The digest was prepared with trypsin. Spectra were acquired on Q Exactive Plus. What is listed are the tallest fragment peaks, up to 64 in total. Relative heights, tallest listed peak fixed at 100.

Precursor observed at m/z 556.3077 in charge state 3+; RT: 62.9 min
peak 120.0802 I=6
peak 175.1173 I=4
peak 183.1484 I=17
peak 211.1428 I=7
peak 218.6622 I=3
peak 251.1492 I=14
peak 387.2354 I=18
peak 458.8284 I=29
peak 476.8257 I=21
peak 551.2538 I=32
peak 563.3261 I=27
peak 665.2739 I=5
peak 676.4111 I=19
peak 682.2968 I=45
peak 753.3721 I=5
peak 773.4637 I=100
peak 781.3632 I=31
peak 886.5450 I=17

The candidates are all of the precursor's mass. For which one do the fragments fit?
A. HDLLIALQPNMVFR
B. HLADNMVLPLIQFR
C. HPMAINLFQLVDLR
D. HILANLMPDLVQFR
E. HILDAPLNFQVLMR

The peptide is HLADNMVLPLIQFR (B).

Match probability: 0.99
Peak labels:
175.1173 → y1
563.3261 → y4
676.4111 → y5
773.4637 → y6
387.2354 → y6^2
886.5450 → y7
251.1492 → b2
551.2538 → b5
682.2968 → b6
781.3632 → b7
665.2739 → b6-NH3
753.3721 → a7
183.1484 → int(LP-CO)
211.1428 → int(LP)
120.0802 → immonium F